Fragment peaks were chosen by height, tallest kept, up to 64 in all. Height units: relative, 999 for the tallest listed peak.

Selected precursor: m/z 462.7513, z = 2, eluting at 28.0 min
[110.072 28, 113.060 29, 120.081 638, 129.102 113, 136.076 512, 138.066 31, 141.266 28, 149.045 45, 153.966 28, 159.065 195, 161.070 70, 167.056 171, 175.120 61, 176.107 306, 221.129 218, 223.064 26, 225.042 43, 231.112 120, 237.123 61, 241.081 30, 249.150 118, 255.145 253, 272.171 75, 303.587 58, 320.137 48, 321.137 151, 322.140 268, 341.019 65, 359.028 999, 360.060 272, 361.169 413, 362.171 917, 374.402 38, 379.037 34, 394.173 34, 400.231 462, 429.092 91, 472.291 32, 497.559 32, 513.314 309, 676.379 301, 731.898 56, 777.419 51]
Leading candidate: FTYLGAPR, 0.99
Modified residues: none | Theoretical neutral mass: 923.4865 Da | Protein: Translation initiation factor 2 subunit alpha (eif2a, Q8U1R5) | Taxon: Pyrococcus furiosus | Order not fixed by the main ion series: G5-A6
Peak labels:
175.120 → y1
272.171 → y2
400.231 → y4
513.314 → y5
676.379 → y6
777.419 → y7
255.145 → y2-NH3
231.112 → b2-H2O
394.173 → b3-H2O
221.129 → a2
120.081 → imm F
136.076 → imm Y

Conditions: Origin (species): Pyrococcus furiosus. Sample details: strain: HisOnly; material: His-tag affinity eluate from cell lysate; genotype: plasmid expressing 6xHis-tag only; treatment: pulldown bait: His-tag only (control); time: 12 hours growth; medium: half-strength SME with yeast extract, peptone, pyruvate; setting: 95 °C, anaerobic. Protease for the digest: trypsin. Acquired on Q Exactive HF.